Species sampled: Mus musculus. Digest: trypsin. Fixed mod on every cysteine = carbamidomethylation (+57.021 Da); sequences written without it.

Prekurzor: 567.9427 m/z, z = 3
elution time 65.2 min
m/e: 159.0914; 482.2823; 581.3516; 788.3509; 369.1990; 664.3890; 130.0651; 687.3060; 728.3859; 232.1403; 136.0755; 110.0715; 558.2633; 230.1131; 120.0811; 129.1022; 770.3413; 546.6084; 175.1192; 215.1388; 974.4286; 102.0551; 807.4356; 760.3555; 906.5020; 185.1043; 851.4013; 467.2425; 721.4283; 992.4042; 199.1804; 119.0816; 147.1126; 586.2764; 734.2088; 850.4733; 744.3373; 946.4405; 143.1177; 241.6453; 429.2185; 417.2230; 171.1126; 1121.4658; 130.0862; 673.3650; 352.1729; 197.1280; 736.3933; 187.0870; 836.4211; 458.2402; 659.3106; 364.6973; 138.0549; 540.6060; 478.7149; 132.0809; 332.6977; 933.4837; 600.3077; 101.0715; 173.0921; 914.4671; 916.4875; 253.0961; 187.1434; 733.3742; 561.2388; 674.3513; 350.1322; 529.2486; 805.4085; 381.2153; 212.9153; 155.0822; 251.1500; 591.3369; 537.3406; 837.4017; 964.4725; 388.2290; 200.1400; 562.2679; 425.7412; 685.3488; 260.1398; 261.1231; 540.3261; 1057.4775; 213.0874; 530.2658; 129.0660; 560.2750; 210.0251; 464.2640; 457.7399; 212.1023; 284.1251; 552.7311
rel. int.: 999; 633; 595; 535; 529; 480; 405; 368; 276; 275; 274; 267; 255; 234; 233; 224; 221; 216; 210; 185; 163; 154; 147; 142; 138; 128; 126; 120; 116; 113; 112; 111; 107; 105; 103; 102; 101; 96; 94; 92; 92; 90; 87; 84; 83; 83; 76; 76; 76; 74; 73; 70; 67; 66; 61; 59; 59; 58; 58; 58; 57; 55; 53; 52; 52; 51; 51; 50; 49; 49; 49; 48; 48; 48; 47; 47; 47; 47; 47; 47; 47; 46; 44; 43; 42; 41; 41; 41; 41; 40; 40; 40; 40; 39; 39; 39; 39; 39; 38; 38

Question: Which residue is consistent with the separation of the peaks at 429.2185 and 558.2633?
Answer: Difference 129.0448, in line with glutamate (E) (residue mass 129.0426).

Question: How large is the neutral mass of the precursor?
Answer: Take the m/z, subtract 1.00728, multiply what remains by 3, and you get 1700.806 Da.

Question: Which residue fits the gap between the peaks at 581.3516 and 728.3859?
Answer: The spacing comes out at 147.0343. That corresponds to methionine (M) with oxidation, residue mass 147.0354.

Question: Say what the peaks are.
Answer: Imm-E 102.0551; Imm-H 110.0715; Imm-W 159.0914; y1 175.1192; y3²⁺ 185.1043; y2 232.1403; y4²⁺ 241.6453; internal-IH 251.1500; y6-CH4SO²⁺ 332.6977; y3-NH3 352.1729; y6²⁺ 364.6973; y3 369.1990; b4 429.2185; y7²⁺ 457.7399; b8-H2O²⁺ 478.7149; y4 482.2823; a5 530.2658; prec-CH4SO³⁺ 546.6084; b5 558.2633; b9²⁺ 561.2388; prec-NH3³⁺ 562.2679; y5 581.3516; a6 659.3106; y6-CH4SO 664.3890; b6 687.3060; y6 728.3859; a7 760.3555; b7-H2O 770.3413; b7 788.3509; y7-CH4SO 850.4733; y7 914.4671; a8 946.4405; b8 974.4286; b9 1121.4658

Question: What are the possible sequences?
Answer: RNSAEETWM[Oxidation]VIHGR
Estimated probability: 0.99
Other candidates: n/a

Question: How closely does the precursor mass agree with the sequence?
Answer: Error +0.6 ppm vs. calculated m/z 567.9424.

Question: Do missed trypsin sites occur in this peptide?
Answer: Yes; the enzyme missed 1, after R1.

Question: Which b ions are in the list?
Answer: b4, b5, b6, b7, b8 and b9.

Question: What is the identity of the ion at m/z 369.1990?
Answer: The ion y3 gives the peak at m/z 369.1990; it corresponds to the last 3 residues (HGR), charge 1+.